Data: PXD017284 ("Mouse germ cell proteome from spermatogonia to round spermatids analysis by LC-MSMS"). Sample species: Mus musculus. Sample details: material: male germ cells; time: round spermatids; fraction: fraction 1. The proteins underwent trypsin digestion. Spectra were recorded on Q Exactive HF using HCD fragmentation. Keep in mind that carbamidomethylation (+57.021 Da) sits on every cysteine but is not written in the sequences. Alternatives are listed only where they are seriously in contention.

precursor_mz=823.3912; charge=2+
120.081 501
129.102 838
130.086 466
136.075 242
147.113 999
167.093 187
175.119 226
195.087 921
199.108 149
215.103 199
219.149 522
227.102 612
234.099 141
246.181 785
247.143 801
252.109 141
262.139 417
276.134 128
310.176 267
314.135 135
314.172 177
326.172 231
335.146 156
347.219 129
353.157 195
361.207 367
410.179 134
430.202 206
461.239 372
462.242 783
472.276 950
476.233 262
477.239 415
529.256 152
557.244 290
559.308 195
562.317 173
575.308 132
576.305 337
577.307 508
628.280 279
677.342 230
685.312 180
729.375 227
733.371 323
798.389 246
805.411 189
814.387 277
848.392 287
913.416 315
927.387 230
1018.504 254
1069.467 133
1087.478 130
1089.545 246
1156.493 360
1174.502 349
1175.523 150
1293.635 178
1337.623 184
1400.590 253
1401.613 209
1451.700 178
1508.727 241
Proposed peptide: HGGTGFAGIDSSSPEVK 99%
Modified residues: none
Formula: C70H108N20O26
Calculated monoisotopic mass: 1644.7744 Da
Precursor mass error: -4.0 ppm
Share of listed intensity explained: 60%
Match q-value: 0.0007
Protein's organism: Mus musculus
Termini: one end was not made by the enzyme
Interpreted peaks:
120.08	Imm-F
129.10	y1-H2O
130.09	y1-NH3
147.11	y1
167.09	a2
195.09	b2
199.11	internal PE-CO
227.10	internal PE
234.10	b3-H2O
246.18	y2
252.11	b3
276.13	internal GFA
314.14	internal SPE
326.17	internal PEV
335.15	b4-H2O
353.16	b4
410.18	b5
472.28	y4
557.24	b6
559.31	y5
628.28	b7
685.31	b8
733.37	y7
798.39	b9
814.39	p-H2O^2+
848.39	y8
913.42	b10
1018.50	y10
1069.47	b12-H2O
1087.48	b12
1089.55	y11
1156.49	b13-H2O
1174.50	b13
1293.64	y13
1400.59	b15
1451.70	y15
1508.73	y16